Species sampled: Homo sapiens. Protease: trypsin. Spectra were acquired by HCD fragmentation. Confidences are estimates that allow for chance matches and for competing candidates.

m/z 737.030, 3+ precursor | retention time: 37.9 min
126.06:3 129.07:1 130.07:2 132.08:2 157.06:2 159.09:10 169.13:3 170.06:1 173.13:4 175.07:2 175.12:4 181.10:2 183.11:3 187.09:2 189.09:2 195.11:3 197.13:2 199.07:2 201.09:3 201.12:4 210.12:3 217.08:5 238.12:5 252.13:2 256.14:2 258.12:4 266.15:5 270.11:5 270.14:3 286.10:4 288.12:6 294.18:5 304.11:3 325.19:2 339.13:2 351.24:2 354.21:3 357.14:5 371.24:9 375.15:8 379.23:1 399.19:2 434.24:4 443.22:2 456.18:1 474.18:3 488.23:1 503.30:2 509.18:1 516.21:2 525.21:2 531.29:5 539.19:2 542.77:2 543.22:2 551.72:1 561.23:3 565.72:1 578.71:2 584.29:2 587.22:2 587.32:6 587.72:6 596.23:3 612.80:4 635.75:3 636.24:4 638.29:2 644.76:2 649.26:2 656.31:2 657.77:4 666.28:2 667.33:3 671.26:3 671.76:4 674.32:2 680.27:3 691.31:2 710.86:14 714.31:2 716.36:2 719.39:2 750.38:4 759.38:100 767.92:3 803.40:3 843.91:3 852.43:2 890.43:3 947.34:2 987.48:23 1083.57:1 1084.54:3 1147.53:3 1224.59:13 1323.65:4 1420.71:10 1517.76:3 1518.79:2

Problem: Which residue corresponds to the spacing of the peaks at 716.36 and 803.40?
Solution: Delta = 87.04; match: serine (S) (residue mass 87.03).

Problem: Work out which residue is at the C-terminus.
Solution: R, that is, arginine.

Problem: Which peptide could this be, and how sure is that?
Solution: ISSEAWPPVGTPPSSESEPVR (very strong)

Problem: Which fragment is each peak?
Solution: [(759.38, "y15-18^2"), (987.48, "y9"), (710.86, "y14-18^2"), (1224.59, "y12-18"), (1420.71, "y14-18"), (159.09, "immonium W"), (371.24, "y3"), (375.15, "internal SSEA"), (587.32, "y5"), (288.12, "internal SEA"), (294.18, "internal PPV"), (217.08, "internal SE"), (270.11, "internal SEA-18"), (173.13, "a2"), (258.12, "internal AW"), (201.12, "b2"), (175.12, "y1"), (286.10, "internal SSE-18"), (1323.65, "y13-18"), (612.80, "y12-18^2"), (201.09, "internal EA"), (1517.76, "y15-18"), (169.13, "internal PV-28"), (195.11, "internal PP"), (1084.54, "y10"), (270.14, "b3-18"), (890.43, "y8"), (304.11, "internal SSE"), (354.21, "y3-17"), (803.40, "y7"), (183.11, "b2-18"), (716.36, "y6"), (542.77, "y10^2"), (852.43, "y16-18^2"), (197.13, "internal PV"), (189.09, "internal SE-28"), (584.29, "y11-18^2"), (674.32, "b6"), (656.31, "b6-18"), (175.07, "internal SS"), (199.07, "internal SE-18"), (157.06, "internal SS-18"), (399.19, "b4-18"), (488.23, "b5")]

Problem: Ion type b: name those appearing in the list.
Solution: b2, b5 and b6.

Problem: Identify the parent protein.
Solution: Hematopoietic lineage cell-specific protein (HCLS1, P14317), residues 298 to 318.

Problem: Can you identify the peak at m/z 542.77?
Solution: Ion: y10^2. m/z: 542.77. Corresponds to the last 10 residues (PPSSESEPVR), charge 2+.

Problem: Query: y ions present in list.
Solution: y1, y3, y5, y6, y7, y8, y9 and y10.